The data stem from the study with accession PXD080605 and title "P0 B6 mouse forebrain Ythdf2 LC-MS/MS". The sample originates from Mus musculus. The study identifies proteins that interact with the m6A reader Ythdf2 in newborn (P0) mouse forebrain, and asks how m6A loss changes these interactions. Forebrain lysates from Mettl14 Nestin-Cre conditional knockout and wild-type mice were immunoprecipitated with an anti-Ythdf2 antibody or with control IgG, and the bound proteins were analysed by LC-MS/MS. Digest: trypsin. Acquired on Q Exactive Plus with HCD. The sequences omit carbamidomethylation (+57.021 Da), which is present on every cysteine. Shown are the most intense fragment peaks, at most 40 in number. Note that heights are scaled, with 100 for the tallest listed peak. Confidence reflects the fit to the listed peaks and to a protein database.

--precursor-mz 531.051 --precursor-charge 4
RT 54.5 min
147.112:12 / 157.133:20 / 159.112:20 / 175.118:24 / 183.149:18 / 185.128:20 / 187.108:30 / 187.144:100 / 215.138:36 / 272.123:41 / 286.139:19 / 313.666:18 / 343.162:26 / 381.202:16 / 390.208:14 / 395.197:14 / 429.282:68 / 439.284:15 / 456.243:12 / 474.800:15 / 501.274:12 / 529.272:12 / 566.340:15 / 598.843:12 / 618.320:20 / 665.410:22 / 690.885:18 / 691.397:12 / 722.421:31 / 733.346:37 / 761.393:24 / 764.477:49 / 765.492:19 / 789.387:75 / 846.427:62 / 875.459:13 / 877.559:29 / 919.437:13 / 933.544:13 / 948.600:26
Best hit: GVDRTPYLGDVAIVVHPGKK, probability 99%
Mods: none
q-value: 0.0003
Source protein: Dihydropyrimidinase-related protein 5 (Dpysl5, Q9EQF6)
Taxon: Mus musculus
Peak assignments: 789.39 (b7) | 429.28 (y4) | 764.48 (y7) | 272.12 (b3) | 877.56 (y8) | 948.60 (y9) | 343.16 (internal GDVA) | 761.39 (a7) | 665.41 (y6) | 286.14 (internal LGD) | 313.67 (b6(2+)) | 439.28 (y8(2+)) | 566.34 (y5) | 474.80 (y9(2+)) | 395.20 (b7(2+)) | 529.27 (b5) | 147.11 (y1) | 501.27 (a5)